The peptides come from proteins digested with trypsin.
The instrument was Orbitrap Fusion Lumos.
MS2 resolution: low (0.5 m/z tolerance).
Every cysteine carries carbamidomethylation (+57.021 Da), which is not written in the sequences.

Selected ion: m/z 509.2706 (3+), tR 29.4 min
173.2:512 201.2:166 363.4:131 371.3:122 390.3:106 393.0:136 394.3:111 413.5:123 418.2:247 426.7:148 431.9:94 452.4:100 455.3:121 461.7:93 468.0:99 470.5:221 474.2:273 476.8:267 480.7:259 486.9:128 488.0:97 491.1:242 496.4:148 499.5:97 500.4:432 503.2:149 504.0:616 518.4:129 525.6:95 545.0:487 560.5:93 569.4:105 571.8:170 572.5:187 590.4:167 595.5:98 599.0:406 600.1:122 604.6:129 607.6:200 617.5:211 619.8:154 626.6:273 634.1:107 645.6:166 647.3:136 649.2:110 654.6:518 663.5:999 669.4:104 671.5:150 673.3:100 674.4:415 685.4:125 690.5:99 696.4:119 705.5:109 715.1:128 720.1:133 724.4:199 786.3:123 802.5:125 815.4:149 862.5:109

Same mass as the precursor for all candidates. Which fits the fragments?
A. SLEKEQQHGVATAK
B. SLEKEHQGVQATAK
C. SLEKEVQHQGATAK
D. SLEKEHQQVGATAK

Option B, SLEKEHQGVQATAK. Per candidate, the matched b and y ions number 11 for A, 16 for B, 9 for C and 14 for D.

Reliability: confident
Peaks accounted for: 173.2 a2+; 201.2 b2+; 390.3 y4+; 426.7 b7++; 455.3 b8++; 470.5 y9++; 500.4 y5-H2O+; 518.4 y5+; 599.0 y11++; 604.6 b11++; 617.5 y6+; 654.6 b12++ or y12-H2O++; 663.5 y12++; 674.4 y7+; 690.5 b13++; 720.1 y13++; 724.4 b6+; 802.5 y8+